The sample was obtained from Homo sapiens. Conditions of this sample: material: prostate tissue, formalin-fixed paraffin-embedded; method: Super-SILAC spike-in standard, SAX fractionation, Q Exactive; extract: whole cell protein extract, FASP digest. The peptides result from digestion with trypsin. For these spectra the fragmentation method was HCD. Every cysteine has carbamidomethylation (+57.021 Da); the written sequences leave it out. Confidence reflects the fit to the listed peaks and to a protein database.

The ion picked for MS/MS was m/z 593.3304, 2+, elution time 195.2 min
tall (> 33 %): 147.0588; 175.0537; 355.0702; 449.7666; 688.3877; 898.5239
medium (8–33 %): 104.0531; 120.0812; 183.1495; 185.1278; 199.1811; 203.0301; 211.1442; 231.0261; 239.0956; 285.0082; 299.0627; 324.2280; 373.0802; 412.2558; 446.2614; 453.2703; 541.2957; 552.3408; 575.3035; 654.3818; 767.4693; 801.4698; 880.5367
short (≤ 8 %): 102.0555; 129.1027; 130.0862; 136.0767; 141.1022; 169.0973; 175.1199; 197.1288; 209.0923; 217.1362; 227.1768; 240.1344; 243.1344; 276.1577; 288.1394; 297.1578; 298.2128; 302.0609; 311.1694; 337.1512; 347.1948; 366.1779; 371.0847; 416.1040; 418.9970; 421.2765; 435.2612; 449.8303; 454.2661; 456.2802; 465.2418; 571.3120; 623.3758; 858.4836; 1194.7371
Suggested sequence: [+43.0058]-MLPLLEVAEK
P(correct): 99%
Not ruled out: none
Molecular formula: C53H92N12O16S
Theoretical neutral mass: 1184.6475 Da
Precursor error: -1.1 ppm
Share of listed intensity explained: 58%
Cleavages seen: 8 of 9
Source protein: Olfactomedin-like protein 3 (OLFML3, Q9NRN5)
Protein's organism: Homo sapiens
Stretches of unproven order: E9-K10
Fragment matches:
  102.0555 imm E
  104.0531 imm M
  129.1027 y1-18
  130.0862 y1-17
  147.0588 a1
  175.0537 b1
  183.1495 internal LP-28
  199.1811 internal LL-28
  211.1442 internal LP
  227.1768 internal LL
  243.1344 internal LE
  276.1577 y2
  288.1394 b2
  324.2280 internal LPL
  347.1948 y3
  446.2614 y4
  449.7666 y8^2
  453.2703 internal PLLE
  552.3408 internal PLLEV
  575.3035 y5
  623.3758 internal PLLEVA
  688.3877 y6
  801.4698 y7
  898.5239 y8